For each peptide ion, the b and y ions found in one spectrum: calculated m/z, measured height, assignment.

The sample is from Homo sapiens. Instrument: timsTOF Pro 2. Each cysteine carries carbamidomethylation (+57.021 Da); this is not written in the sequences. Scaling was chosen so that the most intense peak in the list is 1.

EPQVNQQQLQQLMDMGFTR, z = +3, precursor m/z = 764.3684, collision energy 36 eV
355.161 ... 0.60 b3
423.235 ... 0.64 y3
480.257 ... 1.00 y4
568.273 ... 0.73 b5
611.297 ... 0.68 y5
696.331 ... 0.63 b6
726.324 ... 0.73 y6
734.358 ... 0.79 y12(2+)
798.387 ... 0.93 y13(2+)
824.390 ... 0.55 b7
857.364 ... 0.45 y7
952.448 ... 0.56 b8
970.448 ... 0.40 y8
1098.507 ... 0.52 y9
1193.591 ... 0.57 b10
1226.566 ... 0.25 y10
1339.650 ... 0.26 y11

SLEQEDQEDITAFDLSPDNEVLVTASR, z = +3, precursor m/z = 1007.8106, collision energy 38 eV
330.166 ... 0.69 b3
333.188 ... 0.61 y3
434.236 ... 0.81 y4
458.225 ... 0.67 b4
533.304 ... 0.81 y5
587.267 ... 0.36 b5
600.815 ... 0.72 y11(2+)
644.331 ... 1.00 y12(2+)
702.294 ... 0.22 b6
745.457 ... 0.65 y7
830.353 ... 0.15 b7
831.920 ... 0.74 y15(2+)
867.439 ... 0.53 y16(2+)
874.499 ... 0.42 y8
917.963 ... 0.19 y17(2+)
988.542 ... 0.17 y9
1032.018 ... 0.35 y19(2+)
1187.506 ... 0.49 b10
1200.622 ... 0.69 y11
1218.082 ... 0.63 y22(2+)
1287.654 ... 0.53 y12
1288.554 ... 0.51 b11

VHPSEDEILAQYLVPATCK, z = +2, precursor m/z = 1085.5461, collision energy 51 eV
479.228 ... 0.71 y4
550.262 ... 0.86 b5
576.281 ... 1.00 y5
665.289 ... 0.63 b6
675.349 ... 0.61 y6
1020.500 ... 0.76 b9
1150.593 ... 0.42 y10
1263.677 ... 0.56 y11

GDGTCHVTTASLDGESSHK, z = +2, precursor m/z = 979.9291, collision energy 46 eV
458.236 ... 0.90 y4
587.278 ... 0.84 y5
644.300 ... 0.52 y6
727.283 ... 1.00 b7
759.327 ... 0.55 y7
828.331 ... 0.22 b8
872.411 ... 0.41 y8
1232.575 ... 0.22 y12

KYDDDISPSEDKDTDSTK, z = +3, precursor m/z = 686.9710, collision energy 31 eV
419.185 ... 1.00 b7(2+)
455.212 ... 0.81 y8(2+)
511.227 ... 0.79 b9(2+)
519.733 ... 0.75 y9(2+)
522.219 ... 0.70 b4
633.262 ... 0.30 b11(2+)
637.246 ... 0.53 b5
655.291 ... 0.66 y12(2+)
666.294 ... 0.21 y6
750.330 ... 0.54 b6
837.362 ... 0.45 b7
862.860 ... 0.53 b15(2+)
884.374 ... 0.63 y16(2+)
909.416 ... 0.97 y8
965.905 ... 0.55 y17(2+)
1125.491 ... 0.48 y10
1222.543 ... 0.27 y11

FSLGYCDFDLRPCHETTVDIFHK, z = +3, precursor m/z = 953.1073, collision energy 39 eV
235.108 ... 0.40 b2
284.172 ... 0.48 y2
330.179 ... 0.42 y5(2+)
405.213 ... 0.49 b4
568.277 ... 0.59 b5
742.354 ... 0.86 y12(2+)
876.946 ... 0.05 y14(2+)
934.460 ... 0.56 y15(2+)
999.927 ... 0.42 b16(2+)
1065.507 ... 0.32 y17(2+)
1145.523 ... 0.70 y18(2+)
1157.499 ... 1.00 b19(2+)
1255.565 ... 0.68 y20(2+)
1287.575 ... 0.54 b21(2+)

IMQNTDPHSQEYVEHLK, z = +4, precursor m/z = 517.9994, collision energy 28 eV
397.256 ... 0.28 y3
526.298 ... 0.53 y4
625.367 ... 0.46 y5
635.315 ... 0.46 y10(2+)
683.841 ... 1.00 y11(2+)
741.355 ... 0.43 y12(2+)
788.430 ... 0.26 y6
917.473 ... 0.28 y7